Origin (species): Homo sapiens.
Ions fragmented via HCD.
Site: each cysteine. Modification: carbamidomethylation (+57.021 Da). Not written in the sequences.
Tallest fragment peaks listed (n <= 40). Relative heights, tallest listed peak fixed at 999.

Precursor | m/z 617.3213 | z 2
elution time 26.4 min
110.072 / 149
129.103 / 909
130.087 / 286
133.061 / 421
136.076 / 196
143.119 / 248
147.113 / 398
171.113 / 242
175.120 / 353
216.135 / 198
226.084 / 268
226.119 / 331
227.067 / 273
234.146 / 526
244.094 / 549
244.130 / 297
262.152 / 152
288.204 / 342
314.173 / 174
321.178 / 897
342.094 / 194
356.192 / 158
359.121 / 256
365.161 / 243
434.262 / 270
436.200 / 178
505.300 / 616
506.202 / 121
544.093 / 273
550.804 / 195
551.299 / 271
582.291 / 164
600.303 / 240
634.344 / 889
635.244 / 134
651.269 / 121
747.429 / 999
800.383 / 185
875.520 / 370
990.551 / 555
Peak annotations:
y1: 147.113
y2: 234.146
y3: 321.178
y4: 434.262
y5: 505.300
y6: 634.344
y7: 747.429
y8: 875.520
y9: 990.551
b2: 244.094
b3: 359.121
b5: 600.303
b7: 800.383
y1-H2O: 129.103
y1-NH3: 130.087
y2-H2O: 216.135
y10-H2O²⁺: 550.804
y10-NH3²⁺: 551.299
b2-H2O: 226.084
b2-NH3: 227.067
b3-NH3: 342.094
b5-H2O: 582.291
DK internal: 244.130
IEA internal: 314.173
Proposed peptides:
* DQDKIEALSSK: firm
Mods: none
Precursor error: +2.6 ppm
Bonds covered: 9 of 10